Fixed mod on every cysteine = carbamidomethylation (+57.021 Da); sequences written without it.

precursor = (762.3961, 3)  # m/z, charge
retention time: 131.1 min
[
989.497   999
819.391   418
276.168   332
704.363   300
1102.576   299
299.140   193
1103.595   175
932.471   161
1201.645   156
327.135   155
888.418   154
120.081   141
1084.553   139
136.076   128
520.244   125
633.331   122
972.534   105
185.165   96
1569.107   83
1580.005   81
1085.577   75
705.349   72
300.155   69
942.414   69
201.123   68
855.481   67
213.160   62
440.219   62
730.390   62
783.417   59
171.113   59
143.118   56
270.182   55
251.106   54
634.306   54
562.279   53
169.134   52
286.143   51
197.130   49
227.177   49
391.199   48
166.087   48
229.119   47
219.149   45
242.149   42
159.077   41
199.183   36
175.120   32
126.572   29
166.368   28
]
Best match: YYLFVSDPVVIGIDAIEDTR (prob. 99%)
Bonds covered: 14 of 19 | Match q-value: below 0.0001 | Organism: Staphylococcus aureus | Measured neutral mass: 2284.166 Da
Ion assignments: F immonium = 120.081 | Y immonium = 136.076 | int. IG-CO = 143.118 | int. PV-CO = 169.134 | int. IG = 171.113 | y1 = 175.120 | int. VI-CO = 185.165 | int. PV = 197.130 | int. ID-CO = 201.123 | int. VI = 213.160 | int. ID = 229.119 | int. VIG = 270.182 | y2 = 276.168 | int. GID = 286.143 | a2 = 299.140 | int. IDA = 300.155 | b2 = 327.135 | y3 = 391.199 | b3 = 440.219 | y4 = 520.244 | y5 = 633.331 | y6 = 704.363 | y7 = 819.391 | b7 = 888.418 | y8 = 932.471 | y9 = 989.497 | b9 = 1084.553 | y10 = 1102.576 | y11 = 1201.645

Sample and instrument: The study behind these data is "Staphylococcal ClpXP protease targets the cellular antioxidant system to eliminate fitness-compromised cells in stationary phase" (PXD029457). The sample originates from Staphylococcus aureus. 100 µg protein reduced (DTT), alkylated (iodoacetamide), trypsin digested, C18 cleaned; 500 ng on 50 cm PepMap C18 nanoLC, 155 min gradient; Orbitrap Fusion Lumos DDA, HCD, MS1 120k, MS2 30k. Digested with trypsin. Mass spectrometer: Orbitrap Fusion Lumos.